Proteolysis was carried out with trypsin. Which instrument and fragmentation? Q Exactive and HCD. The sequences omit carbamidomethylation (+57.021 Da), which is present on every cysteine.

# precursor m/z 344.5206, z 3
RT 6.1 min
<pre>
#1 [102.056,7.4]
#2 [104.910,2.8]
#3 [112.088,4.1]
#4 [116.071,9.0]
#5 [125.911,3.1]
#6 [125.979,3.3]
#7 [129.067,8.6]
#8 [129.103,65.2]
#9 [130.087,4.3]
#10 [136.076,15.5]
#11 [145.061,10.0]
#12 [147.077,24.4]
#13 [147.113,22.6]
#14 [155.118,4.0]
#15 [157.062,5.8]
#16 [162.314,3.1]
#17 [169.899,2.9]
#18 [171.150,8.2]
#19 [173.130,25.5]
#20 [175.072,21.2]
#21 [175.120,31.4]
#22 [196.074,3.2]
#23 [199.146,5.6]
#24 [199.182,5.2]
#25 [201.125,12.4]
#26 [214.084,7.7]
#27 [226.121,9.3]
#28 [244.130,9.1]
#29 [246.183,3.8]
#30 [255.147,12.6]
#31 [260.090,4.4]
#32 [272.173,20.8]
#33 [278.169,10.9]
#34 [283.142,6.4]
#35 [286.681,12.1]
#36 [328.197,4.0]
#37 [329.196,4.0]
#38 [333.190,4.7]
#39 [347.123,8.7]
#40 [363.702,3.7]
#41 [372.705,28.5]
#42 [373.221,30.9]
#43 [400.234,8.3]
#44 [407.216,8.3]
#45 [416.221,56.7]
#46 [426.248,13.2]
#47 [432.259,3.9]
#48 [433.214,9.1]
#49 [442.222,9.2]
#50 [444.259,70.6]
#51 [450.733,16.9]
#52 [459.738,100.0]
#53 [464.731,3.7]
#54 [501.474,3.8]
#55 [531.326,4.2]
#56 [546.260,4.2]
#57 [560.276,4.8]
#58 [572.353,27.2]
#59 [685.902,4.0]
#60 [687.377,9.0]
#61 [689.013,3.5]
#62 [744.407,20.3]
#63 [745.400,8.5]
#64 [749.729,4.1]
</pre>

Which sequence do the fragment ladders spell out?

With a charge of 3+, the precursor at m/z 344.5206 amounts to 1030.540 Da as a neutral molecule.

From a start of water plus a proton (19.018), the y ions read from the C-terminal end:
y1 175.120: +156.102 = R
y2 272.173: +97.053 = P
y3 373.221: +101.048 = T
y4 444.259: +71.038 = A
y5 572.353: +128.094 = K
y6 687.377: +115.024 = D
y7 744.407: +57.030 = G
Subtract the last y ion from the whole peptide (MH+): 287.14 = a gap, perhaps M + R, or T + W

Putting the steps together: [287.14 Da]GDKATPR. This is not a full sequence.

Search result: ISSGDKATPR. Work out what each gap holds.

Gap 287.14 -> ISS (287.148)
The whole peptide comes to 1030.541 Da, against 1030.540 measured.

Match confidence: very high
Marked peaks: 459.738 y9 2+, 444.259 y4, 416.221 y8 2+, 175.120 y1, 373.221 y3, 372.705 y7 2+, 572.353 y5, 173.130 a2, 147.077 internal SS-CO, 175.072 internal SS, 272.173 y2, 744.407 y7, 450.733 y9-H2O 2+, 426.248 y4-H2O, 255.147 y2-NH3, 201.125 b2, 286.681 y5 2+, 278.169 y5-NH3 2+, 145.061 internal SG, 244.130 internal DK, 687.377 y6, 347.123 internal SSGD, 407.216 y8-H2O 2+, 157.062 internal SS-H2O, 260.090 internal SGD, 112.088 imm. R-NH3, 363.702 y7-H2O 2+